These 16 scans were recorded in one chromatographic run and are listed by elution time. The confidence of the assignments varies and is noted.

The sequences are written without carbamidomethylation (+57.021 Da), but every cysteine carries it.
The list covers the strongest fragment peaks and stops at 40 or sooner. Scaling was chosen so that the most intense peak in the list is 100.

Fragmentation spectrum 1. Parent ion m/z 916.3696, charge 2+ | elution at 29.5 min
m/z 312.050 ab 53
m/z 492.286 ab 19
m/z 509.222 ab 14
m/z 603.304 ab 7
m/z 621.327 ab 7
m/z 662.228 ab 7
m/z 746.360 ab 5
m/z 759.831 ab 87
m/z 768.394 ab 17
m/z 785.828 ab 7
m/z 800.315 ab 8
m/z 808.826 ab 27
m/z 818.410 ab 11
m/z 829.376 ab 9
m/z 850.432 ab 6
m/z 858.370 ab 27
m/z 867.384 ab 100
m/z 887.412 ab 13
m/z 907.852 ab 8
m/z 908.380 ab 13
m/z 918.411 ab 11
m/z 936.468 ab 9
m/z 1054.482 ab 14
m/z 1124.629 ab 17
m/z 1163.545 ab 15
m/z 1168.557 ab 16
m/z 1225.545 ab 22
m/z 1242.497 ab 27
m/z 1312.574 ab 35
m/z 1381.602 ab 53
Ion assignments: y4 492.286, y5 +E 621.327, y6 +F 768.394, y9 +GND 1054.482, y11 +GN 1225.545, y12 +S 1312.574, y14^2 +HS(ph) 808.826, y13-H3PO4 1381.602, y14-H3PO4^2 759.831, y14-NH3^2 800.315, b12-H3PO4 1242.497, b12-NH3^2 662.228, prec-H3PO4^2 867.384, prec-NH3^2 907.852
Peptide candidates:
#1 SQHS(ph)SGNGNDFEMITK (75%)
#2 SQHSS(ph)GNGNDFEMITK (20%)
Too few site-determining ions to place the modification firmly.

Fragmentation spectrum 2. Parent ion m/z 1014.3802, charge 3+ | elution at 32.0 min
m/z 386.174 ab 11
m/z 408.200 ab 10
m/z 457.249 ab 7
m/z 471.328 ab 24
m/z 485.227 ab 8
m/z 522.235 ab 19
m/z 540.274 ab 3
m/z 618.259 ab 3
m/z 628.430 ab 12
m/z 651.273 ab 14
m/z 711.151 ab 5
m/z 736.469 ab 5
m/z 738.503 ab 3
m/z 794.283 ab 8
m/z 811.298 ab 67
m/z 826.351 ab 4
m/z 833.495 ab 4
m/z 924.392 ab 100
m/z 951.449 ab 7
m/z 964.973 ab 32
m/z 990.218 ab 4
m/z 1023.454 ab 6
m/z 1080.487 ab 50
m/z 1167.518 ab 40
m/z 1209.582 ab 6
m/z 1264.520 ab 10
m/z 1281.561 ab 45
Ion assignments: y4 522.235, y5 +E 651.273, y6 +C 811.298, y7 +I 924.392, y8 +V 1023.454, y9 +G 1080.487, y10 +S 1167.518, y11 +N 1281.561, b4 386.174, b5 +V 485.227, y6-NH3 794.283, y11-NH3 1264.520
Peptide candidates:
#1 VNDGVCDCCDGTDEYNSGVICENTCK (90%)
Matched intensity: 74% | Bonds covered: 10 of 25

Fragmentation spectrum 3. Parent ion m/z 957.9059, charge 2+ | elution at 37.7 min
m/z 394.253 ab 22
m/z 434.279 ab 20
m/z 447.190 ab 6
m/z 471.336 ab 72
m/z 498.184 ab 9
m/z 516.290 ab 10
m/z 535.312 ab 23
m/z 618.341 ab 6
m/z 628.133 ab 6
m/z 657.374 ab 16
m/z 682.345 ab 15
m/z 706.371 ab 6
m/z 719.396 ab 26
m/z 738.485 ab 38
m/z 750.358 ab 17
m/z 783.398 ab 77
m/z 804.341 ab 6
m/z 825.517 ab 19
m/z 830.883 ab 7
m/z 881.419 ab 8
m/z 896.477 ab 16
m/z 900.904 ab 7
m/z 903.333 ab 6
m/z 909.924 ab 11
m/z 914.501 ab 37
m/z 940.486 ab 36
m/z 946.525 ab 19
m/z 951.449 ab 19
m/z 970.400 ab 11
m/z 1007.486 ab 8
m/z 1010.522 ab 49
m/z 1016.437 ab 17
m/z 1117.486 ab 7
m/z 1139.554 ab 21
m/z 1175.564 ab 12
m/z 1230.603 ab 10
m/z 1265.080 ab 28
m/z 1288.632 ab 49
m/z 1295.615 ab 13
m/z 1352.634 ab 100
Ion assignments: y5 535.312, y6 +M(ox) 682.345, y7 +T 783.398, y8 +I 896.477, y9 +N 1010.522, y10 +E 1139.554, y7-CH4SO 719.396, y9-CH4SO 946.525, y12-H3PO4 1295.615, y13-H3PO4 1352.634, y14-H3PO4^2 750.358, b4-H2O 447.190
Peptide candidates:
#1 ETSFGS(ph)SENITM(ox)TSLSK (70%)
#2 ETSFGSS(ph)ENITM(ox)TSLSK (25%)
Too few site-determining ions to place the modification firmly.

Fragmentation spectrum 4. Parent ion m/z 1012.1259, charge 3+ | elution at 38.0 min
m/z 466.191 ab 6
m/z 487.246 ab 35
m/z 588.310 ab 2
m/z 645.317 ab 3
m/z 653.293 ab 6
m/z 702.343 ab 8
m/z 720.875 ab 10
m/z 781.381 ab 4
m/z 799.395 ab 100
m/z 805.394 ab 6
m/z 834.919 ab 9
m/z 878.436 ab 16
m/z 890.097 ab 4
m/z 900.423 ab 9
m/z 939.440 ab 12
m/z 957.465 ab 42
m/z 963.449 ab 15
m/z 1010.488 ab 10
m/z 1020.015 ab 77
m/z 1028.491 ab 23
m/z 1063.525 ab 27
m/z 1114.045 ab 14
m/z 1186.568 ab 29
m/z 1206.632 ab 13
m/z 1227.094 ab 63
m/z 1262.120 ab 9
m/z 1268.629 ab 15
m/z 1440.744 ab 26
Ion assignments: y5 487.246, y6 +T 588.310, y7 +G 645.317, y8 +G 702.343, y9 +P 799.395, y11 +GT 957.465, y12 +A 1028.491, y14 +GT 1186.568, y9-H2O 781.381, y11-H2O 939.440, y12-H2O 1010.488
Peptide candidates:
#1 IYISNTFS(ph)PSKAEGDSAGTAGTPGGTPAGDK (50%)
#2 IYISNTFSPSKAEGDS(ph)AGTAGTPGGTPAGDK (10%)
#3 IYISNTFSPS(ph)KAEGDSAGTAGTPGGTPAGDK (10%)
#4 IYIS(ph)NTFSPSKAEGDSAGTAGTPGGTPAGDK (5%)
Too few site-determining ions to place the modification firmly.

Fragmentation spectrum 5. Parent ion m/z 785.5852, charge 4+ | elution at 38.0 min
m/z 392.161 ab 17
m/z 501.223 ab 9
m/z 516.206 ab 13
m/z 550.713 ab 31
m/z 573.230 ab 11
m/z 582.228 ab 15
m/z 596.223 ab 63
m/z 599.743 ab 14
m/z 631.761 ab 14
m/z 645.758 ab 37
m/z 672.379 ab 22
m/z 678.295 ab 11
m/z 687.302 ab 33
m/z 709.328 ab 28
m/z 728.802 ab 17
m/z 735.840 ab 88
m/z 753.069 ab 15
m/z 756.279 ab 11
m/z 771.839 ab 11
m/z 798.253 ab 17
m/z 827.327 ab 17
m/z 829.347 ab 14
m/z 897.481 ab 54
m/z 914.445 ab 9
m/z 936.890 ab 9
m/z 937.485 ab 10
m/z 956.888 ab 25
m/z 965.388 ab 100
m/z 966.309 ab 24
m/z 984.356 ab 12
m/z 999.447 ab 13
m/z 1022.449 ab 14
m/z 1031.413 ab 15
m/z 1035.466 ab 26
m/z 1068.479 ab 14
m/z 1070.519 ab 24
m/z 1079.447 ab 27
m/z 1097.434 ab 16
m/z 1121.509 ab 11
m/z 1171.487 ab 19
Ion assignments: y10 1171.487, y13^2 +IEE 771.839, y14^2 +D 829.347, y16^2 +SQ 936.890, y17^2 +G 965.388, b6 798.253, b8 +VS 984.356, b9 +L 1097.434, y17-NH3^2 956.888, b9-H3PO4 999.447
Peptide candidates:
#1 KDS(ph)EEEVSLLGSQDIEEGNHQVEDGCR (90%)
Matched intensity: 25% | Bonds covered: 8 of 26

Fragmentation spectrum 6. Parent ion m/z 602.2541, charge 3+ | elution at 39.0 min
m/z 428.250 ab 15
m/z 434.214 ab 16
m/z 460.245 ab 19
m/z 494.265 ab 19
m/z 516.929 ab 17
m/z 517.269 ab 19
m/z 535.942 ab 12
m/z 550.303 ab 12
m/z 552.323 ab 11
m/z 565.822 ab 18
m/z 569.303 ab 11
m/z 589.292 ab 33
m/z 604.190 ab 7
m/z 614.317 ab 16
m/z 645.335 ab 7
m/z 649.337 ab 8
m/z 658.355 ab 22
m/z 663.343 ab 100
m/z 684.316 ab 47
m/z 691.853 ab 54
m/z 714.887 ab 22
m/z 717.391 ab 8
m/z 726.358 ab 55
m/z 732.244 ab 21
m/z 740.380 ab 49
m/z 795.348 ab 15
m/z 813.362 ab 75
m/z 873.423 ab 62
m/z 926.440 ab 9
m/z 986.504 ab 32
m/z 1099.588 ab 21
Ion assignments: y3 +VCR 434.214, y5 +SY 684.316, y6 +E 813.362, y7 +I 926.440, b5 604.190, b6 +Q 732.244, y6-H2O 795.348
Peptide candidates:
#1 NHS(ph)NAQFIESYVCR (90%)
Matched intensity: 23% | Bonds covered: 6 of 13

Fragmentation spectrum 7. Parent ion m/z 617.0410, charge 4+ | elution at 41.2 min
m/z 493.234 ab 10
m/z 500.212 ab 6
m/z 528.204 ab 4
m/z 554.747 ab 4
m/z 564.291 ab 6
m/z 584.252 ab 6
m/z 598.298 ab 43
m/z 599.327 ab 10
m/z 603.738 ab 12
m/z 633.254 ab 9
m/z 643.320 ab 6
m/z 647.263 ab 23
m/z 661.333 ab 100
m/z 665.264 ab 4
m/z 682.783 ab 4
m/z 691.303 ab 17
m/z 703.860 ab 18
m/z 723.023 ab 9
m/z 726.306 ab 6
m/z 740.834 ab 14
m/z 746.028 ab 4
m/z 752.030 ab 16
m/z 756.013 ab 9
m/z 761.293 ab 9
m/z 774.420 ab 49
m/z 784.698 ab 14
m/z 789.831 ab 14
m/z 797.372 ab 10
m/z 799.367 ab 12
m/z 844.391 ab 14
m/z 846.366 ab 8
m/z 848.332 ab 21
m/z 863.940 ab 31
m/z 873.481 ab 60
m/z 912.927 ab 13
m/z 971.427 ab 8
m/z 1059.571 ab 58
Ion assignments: y6 564.291, y7 +P 661.333, y8 +L 774.420, y9 +V 873.481, y10 +W 1059.571, y16^2 844.391, y17^2 +H 912.927, y22^3 784.698, b15^2 846.366, y7-H2O 643.320, y17-H3PO4^2 863.940, b15-H3PO4^2 797.372
Peptide candidates:
#1 LSSESHHGGS(ph)PIHWVLPAGMSAK (80%)

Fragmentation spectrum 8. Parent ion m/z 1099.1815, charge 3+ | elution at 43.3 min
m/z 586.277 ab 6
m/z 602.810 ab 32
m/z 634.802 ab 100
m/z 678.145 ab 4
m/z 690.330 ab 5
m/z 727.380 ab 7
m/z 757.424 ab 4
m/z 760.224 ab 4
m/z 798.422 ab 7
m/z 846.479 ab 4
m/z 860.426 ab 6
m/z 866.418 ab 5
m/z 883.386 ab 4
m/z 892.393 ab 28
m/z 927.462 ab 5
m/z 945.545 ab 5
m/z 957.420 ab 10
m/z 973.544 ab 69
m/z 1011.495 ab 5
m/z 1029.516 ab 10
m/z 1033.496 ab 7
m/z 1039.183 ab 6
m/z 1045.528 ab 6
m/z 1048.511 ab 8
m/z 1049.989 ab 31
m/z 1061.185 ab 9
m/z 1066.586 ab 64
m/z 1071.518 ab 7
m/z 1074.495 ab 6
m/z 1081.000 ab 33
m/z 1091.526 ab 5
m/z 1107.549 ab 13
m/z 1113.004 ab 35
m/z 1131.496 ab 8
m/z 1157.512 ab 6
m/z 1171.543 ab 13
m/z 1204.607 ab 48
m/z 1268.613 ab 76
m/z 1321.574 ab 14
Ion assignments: y6 727.380, y7 +A 798.422, y8 +E 927.462, y9 +M(ox) 1074.495, y10 +P 1171.543, y10^2 586.277, y11^2 +P 634.802, y16^2 892.393, y21^2 1113.004, b9 1071.518, y10-CH4SO 1107.549, y11-CH4SO 1204.607, y16-H2O^2 883.386, y21-CH4SO^2 1081.000, b9-H3PO4 973.544
Peptide candidates:
#1 T(ph)PPRDLPTIPGVTSPSSDEPPM(ox)EASQSHLR (80%)
#2 TPPRDLPT(ph)IPGVTSPSSDEPPM(ox)EASQSHLR (5%)
Too few site-determining ions to place the modification firmly.

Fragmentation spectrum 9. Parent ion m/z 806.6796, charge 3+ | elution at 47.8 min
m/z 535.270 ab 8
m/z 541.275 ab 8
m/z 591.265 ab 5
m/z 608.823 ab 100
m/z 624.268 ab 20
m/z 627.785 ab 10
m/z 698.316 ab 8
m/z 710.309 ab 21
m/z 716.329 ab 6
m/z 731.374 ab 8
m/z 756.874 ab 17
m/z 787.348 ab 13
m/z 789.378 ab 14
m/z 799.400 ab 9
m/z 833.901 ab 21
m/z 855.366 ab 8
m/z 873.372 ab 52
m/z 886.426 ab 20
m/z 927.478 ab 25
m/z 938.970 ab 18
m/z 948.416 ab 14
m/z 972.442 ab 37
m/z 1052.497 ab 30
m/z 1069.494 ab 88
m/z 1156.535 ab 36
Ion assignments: y6 710.309, y7 +Y 873.372, y8 +V 972.442, y9 +P 1069.494, y10 +S 1156.535, y7-H2O 855.366, b7-H2O 716.329
Peptide candidates:
#1 YSPTSPTYS(ph)PTSPVYTPTS(ph)PK (15%)
#2 YSPTS(ph)PTYSPTSPVYTPTS(ph)PK (10%)
#3 YSPTSPTYS(ph)PTSPVY(ph)TPTSPK (10%)
#4 YS(ph)PTSPTYSPTSPVYTPTS(ph)PK (5%)
Too few site-determining ions to place the modification firmly.

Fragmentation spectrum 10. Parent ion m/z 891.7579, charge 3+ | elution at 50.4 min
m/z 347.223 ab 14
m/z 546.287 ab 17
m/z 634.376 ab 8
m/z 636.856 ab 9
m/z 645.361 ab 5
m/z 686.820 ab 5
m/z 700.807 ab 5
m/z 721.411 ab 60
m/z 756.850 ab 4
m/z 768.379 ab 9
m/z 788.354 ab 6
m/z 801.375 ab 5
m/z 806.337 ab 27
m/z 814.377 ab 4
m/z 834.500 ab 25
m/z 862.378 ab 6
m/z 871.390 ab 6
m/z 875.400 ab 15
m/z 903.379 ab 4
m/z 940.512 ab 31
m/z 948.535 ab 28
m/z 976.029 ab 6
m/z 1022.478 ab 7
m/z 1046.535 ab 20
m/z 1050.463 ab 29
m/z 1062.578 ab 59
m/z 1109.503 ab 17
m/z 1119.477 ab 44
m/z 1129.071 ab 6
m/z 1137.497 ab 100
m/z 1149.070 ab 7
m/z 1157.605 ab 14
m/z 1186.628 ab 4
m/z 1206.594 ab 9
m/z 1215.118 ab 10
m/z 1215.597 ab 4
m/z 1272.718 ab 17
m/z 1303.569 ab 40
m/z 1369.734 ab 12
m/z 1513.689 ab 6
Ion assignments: y3 +TVK 347.223, y6 +STV 634.376, y7 +S 721.411, y8 +I 834.500, y9 +N 948.535, y10 +N 1062.578, y12 +PL 1272.718, y12^2 636.856, b7 806.337, b8 +P 903.379, b9 +F 1050.463, b10 +S 1137.497, b10-H2O 1119.477, b12-H3PO4 1303.569, b13-H3PO4^2 700.807, b14-H3PO4 1513.689, b15-H3PO4^2 814.377, b16-H3PO4^2 871.390, a8 875.400, a10 1109.503
Peptide candidates:
#1 FDGSENRPFSPS(ph)PLNNISSTVTVK (95%)
Matched intensity: 73% | Bonds covered: 11 of 23

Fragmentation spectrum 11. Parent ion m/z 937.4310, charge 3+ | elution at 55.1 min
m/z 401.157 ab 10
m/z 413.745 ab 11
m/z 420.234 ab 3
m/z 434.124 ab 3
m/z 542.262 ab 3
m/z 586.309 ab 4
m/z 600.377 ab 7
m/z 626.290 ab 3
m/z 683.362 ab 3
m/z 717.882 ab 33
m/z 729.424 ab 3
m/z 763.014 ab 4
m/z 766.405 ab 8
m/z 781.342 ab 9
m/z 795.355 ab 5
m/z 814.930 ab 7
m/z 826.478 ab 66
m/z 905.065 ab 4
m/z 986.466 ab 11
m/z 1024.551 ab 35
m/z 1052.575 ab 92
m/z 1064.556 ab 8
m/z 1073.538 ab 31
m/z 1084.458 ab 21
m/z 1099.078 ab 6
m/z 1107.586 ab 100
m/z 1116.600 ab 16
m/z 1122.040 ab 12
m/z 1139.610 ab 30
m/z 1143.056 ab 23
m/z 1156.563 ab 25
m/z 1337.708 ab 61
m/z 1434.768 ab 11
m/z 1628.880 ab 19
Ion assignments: y5 600.377, y6 +E 729.424, y7 +P 826.478, y7^2 413.745, y9 +PE 1052.575, y10 +S 1139.610, y12 +PT 1337.708, y13 +P 1434.768, y13^2 717.882, y14^2 +P 766.405, y15 +P 1628.880, y15^2 814.930, y19^2 1073.538, y19-H3PO4^2 1024.551, y21-H3PO4^2 1156.563, b10-H3PO4 1084.458
Peptide candidates:
#1 (ac)-ASEAPS(ph)PPRS(ph)PPPPTSPEPELAQLR (60%)
#2 (ac)-AS(ph)EAPSPPRS(ph)PPPPTSPEPELAQLR (30%)
Too few site-determining ions to place the modification firmly.

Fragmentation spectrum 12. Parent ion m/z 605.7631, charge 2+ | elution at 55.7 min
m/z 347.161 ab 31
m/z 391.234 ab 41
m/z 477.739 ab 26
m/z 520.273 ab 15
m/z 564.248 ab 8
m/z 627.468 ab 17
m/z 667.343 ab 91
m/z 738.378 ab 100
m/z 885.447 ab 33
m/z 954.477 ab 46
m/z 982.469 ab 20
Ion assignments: y3 +FPK 391.234, y4 +E 520.273, y5 +F 667.343, y6 +A 738.378, y7 +F 885.447, y8-H3PO4 954.477, y8-H3PO4^2 477.739
Peptide candidates:
#1 SAS(ph)FAFEFPK (98%)
Matched intensity: 82% | Bonds covered: 5 of 9

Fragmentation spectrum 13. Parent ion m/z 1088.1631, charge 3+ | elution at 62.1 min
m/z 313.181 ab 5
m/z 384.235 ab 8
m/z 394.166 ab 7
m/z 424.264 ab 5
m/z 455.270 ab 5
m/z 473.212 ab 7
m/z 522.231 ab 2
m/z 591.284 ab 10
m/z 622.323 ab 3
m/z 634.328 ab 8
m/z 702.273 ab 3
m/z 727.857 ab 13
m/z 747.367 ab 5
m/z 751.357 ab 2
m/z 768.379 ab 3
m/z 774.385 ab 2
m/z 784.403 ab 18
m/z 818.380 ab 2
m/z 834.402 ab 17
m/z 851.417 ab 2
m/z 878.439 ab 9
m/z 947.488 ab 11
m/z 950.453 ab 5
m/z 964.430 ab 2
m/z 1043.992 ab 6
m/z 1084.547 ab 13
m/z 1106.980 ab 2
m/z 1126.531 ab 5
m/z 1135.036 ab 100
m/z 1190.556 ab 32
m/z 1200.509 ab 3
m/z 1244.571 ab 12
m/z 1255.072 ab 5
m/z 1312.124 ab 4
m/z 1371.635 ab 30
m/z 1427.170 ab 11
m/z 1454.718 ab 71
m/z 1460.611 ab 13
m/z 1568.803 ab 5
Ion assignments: y6 591.284, y8 +GV 747.367, y9 +S 834.402, y10 +L 947.488, y11 +H 1084.547, y12 +C 1244.571, y14 +PL 1454.718, y14^2 727.857, y15^2 +L 784.403, y21^2 1135.036, b3 +S(ph)LL 394.166, b4 +Q 522.231, y21-NH3^2 1126.531, y22-NH3^2 1190.556, b7-H3PO4 768.379, internal PSWTDD 702.273
Peptide candidates:
#1 S(ph)LLQSEQQPSWTDDLPLCHLSGVGSASNR (85%)
Matched intensity: 69% | Bonds covered: 11 of 28

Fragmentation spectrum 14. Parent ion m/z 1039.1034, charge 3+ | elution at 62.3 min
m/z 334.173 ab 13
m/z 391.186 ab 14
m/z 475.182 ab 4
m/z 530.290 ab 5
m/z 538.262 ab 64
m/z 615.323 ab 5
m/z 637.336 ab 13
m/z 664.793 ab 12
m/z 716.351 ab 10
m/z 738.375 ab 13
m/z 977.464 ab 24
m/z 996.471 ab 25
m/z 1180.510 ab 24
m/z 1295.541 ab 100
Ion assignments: y3 +ESR 391.186, y4 +F 538.262, y5 +V 637.336, y6 +T 738.375, y8 +EE 996.471, b3 +YGL 334.173, b9 977.464, y10-H3PO4 1180.510, y11-H3PO4 1295.541, b6-NH3 615.323, b7-NH3 716.351, internal PTEM(ox) 475.182
Peptide candidates:
#1 YGLLANTEDPTEM(ox)ASLDS(ph)DEETVFESR (90%)
Matched intensity: 95% | Bonds covered: 7 of 26

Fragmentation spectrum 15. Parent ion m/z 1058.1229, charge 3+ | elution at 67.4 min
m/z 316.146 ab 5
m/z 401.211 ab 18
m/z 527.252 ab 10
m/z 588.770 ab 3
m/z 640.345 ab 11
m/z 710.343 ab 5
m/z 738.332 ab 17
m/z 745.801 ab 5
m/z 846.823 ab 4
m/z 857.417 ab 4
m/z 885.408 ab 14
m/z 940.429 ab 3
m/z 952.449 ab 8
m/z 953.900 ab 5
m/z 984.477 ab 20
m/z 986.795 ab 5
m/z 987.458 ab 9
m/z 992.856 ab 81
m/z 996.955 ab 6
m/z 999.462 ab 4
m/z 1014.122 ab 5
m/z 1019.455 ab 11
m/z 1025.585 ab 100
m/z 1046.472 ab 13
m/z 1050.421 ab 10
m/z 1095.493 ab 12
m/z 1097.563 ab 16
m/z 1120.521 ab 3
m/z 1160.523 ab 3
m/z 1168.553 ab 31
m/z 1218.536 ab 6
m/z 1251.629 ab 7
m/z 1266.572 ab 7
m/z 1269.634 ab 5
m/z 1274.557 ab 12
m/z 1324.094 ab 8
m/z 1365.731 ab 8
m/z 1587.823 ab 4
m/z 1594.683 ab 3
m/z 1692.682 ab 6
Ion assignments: y3 +PER 401.211, b3 +DSL 316.146, b7 738.332, b8 +F 885.408, b9 +V 984.477, b10 +L 1097.563, b12 +AT 1269.634, b21^2 1160.523, b23^2 +DL 1274.557, y5-H3PO4 527.252, y6-H3PO4 640.345, y9-H3PO4 1050.421, y13-H3PO4^2 745.801, y15-H3PO4 1692.682, y15-H3PO4^2 846.823, y17-H3PO4^2 953.900, y20-H3PO4^2 1095.493, b12-H2O 1251.629, a7 710.343
Peptide candidates:
#1 DSLLDGHFVLATLSDTDSHS(ph)QDLGS(ph)PER (70%)
#2 DSLLDGHFVLATLSDTDS(ph)HSQDLGS(ph)PER (15%)
#3 DSLLDGHFVLATLSDT(ph)DSHSQDLGS(ph)PER (10%)
Too few site-determining ions to place the modification firmly.

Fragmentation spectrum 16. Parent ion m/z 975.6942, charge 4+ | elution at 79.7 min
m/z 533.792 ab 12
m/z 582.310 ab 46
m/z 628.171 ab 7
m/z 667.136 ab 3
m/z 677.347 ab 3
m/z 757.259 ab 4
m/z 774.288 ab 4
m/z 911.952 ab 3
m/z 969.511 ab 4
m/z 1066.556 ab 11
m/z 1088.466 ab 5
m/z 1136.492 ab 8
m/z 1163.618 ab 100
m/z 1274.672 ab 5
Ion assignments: y8 969.511, y9 +P 1066.556, y9^2 533.792, y10 +P 1163.618, y10^2 582.310, b7 774.288, b7-NH3 757.259
Peptide candidates:
#1 SVNEDDNPPS(ph)PIGGDM(ox)MDSLISQLQPPPQQQPFPK (25%)
#2 SVNEDDNPPS(ph)PIGGDMM(ox)DSLISQLQPPPQQQPFPK (25%)
#3 SVNEDDNPPSPIGGDM(ox)MDSLIS(ph)QLQPPPQQQPFPK (5%)
#4 SVNEDDNPPSPIGGDM(ox)MDS(ph)LISQLQPPPQQQPFPK (5%)
Too few site-determining ions to place the modification firmly.

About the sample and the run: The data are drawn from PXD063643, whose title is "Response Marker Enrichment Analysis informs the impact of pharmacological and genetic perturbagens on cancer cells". Biological source: Homo sapiens. This study builds and validates an enrichment method, Response Marker Enrichment Analysis, for inferring the effects of drugs on cancer cells from proteomics data. In this phosphoproteomics set, three acute myeloid leukaemia cell lines (P31/FUJ, MV4-11, HL-60) were treated with cytarabine for 2, 6 or 24 hours or left as controls, in triplicate, to build compound activity marker signatures. Sample details: strain: P31/FUJ; material: acute myeloid leukaemia cell line cells; health: acute myeloid leukaemia; treatment: cytarabine; dose: 2 µM; time: 2 h; extract: phosphopeptide enrichment (TiO2). The peptides result from digestion with trypsin. Instrument for these spectra: Q Exactive.